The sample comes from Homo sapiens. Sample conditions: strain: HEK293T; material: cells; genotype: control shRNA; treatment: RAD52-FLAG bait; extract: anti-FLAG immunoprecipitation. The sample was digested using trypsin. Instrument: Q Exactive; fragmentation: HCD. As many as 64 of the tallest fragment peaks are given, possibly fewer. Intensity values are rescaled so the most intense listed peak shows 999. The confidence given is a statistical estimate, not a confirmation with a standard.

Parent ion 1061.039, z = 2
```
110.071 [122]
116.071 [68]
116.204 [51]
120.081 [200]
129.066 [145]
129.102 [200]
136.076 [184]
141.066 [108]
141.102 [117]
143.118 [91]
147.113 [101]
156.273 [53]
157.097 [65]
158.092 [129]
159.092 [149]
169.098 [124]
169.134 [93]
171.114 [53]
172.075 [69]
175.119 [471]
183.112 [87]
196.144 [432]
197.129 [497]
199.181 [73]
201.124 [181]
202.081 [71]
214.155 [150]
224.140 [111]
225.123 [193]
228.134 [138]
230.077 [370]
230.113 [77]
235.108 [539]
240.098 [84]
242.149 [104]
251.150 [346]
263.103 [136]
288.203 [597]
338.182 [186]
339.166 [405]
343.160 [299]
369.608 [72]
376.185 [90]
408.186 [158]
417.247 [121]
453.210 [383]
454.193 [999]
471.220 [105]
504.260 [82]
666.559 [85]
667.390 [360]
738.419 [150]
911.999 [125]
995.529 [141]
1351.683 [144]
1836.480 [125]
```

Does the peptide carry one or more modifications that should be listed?
No.

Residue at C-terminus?
Arginine, i.e. R.

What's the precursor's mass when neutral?
2120.063 Da, found by subtracting 1.00728 from the m/z and multiplying the difference by 2.

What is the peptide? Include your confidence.
QLNDLWDQIEQAHLELR
Reliability: very strong

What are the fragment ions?
imm(H) 110.071, y1-NH3 158.092, imm(W) 159.092, y1 175.119, internal ND-CO 202.081, a2 214.155, b2-H2O 224.140, b2-NH3 225.123, internal LN 228.134, internal ND 230.077, b2 242.149, internal HL 251.150, y2 288.203, b3-H2O 338.182, b3-NH3 339.166, internal LND 343.160, y3 417.247, b4-H2O 453.210, b4-NH3 454.193, b4 471.220, y5 667.390, y6 738.419, y8 995.529, y11 1351.683

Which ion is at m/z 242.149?
The annotation at m/z 242.149 is b2, which stands for the first 2 residues (QL), charge 1+.

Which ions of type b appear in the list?
b2 and b4.

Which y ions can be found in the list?
y1, y2, y3, y5, y6, y8 and y11.